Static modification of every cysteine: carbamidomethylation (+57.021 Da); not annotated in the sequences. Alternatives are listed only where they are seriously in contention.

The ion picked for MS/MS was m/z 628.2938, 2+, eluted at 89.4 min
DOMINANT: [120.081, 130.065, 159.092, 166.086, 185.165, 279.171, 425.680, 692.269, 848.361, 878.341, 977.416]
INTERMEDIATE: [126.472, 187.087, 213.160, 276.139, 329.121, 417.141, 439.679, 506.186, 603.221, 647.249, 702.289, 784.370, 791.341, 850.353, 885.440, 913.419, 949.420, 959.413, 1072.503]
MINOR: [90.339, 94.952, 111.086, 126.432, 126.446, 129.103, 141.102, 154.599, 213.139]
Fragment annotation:
- imm(F), 120.081
- imm(W), 159.092
- y1, 166.086
- internal VI-CO, 185.165
- internal VI, 213.160
- b2, 276.139
- y2, 279.171
- internal DDW, 417.141
- b6^2+, 439.679
- b4, 506.186
- internal DDWW, 603.221
- b5, 692.269
- a6, 850.353
- b6, 878.341
- b7-CH4SO, 913.419
- a7, 949.420
- b7-H2O, 959.413
- b7, 977.416
- b8-H2O, 1072.503
Possible sequences:
* M(+15.99)KDDWWVIF, 98%
Chemical formula: C61H82N12O15S
Precursor mass error: -1.0 ppm
Matched intensity: 76%
Bond coverage: 6 of 8
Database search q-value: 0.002
Protein: Transcriptional repressor Tup1 N-terminal domain-containing protein (SMACR_07111, A0A8S8ZQ94)
Species: Sordaria macrospora

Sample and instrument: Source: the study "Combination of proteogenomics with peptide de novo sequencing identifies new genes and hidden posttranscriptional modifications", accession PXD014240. Sample organism: Sordaria macrospora. Sample details: strain: R19027 (wild type); genotype: wild type; genome: PRJNA391581; material: mycelium; time: 7 days; medium: BMM liquid medium; method: trypsin digestion, pH 8. Protease used: trypsin.